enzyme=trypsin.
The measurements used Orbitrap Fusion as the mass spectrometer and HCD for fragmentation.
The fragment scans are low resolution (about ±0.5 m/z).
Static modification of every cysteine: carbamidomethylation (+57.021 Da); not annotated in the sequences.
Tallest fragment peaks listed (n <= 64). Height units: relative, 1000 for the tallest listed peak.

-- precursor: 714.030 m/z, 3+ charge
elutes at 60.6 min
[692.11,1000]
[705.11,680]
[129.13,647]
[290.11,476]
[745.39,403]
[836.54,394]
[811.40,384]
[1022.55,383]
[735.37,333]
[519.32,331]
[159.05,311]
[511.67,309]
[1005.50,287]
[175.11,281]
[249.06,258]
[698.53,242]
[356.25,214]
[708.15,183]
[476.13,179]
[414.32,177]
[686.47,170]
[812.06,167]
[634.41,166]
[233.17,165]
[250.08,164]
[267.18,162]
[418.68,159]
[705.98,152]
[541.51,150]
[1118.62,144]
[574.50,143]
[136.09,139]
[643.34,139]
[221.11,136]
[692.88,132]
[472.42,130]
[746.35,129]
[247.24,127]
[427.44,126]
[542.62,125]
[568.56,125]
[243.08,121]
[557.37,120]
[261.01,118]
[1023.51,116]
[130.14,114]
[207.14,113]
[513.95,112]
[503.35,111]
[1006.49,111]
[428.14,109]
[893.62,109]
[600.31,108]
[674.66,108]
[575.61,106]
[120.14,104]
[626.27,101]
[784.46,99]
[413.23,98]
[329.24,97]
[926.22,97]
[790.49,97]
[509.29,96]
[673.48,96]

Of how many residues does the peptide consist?
18 amino acid residues.

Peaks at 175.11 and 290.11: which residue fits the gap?
The match is aspartate (D): gap 115.00, residue mass 115.03.

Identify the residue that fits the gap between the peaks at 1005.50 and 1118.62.
Between the peaks lies a gap of 113.12, matching leucine or isoleucine (L/I), for which the residue mass is 113.08.

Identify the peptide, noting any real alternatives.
{"KGVAYPEPYIWTTTKDDR": "99%"}

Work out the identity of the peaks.
m/z 175.11: y1
m/z 290.11: y2
m/z 634.41: y5
m/z 735.37: y6
m/z 836.54: y7
m/z 418.68: y7^2
m/z 1022.55: y8
m/z 511.67: y8^2
m/z 568.56: y9^2
m/z 698.53: y11^2
m/z 811.40: y13^2
m/z 356.25: b4
m/z 519.32: b5
m/z 745.39: b7
m/z 1005.50: b9
m/z 503.35: b9^2
m/z 1118.62: b10
m/z 926.22: b16^2
m/z 267.18: b3-H2O or y4^2
m/z 708.15: parent-H2O^3
m/z 136.09: imm Y
m/z 159.05: imm W
m/z 746.35: b7 isotope
m/z 1023.51: y8 isotope

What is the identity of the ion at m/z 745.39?
m/z 745.39 = b7; the first 7 residues (KGVAYPE), charge 1+.

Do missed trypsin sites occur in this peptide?
2 altogether: after K1 and K15.

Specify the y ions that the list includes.
y1, y2, y5, y6, y7, y8, y9, y11 and y13.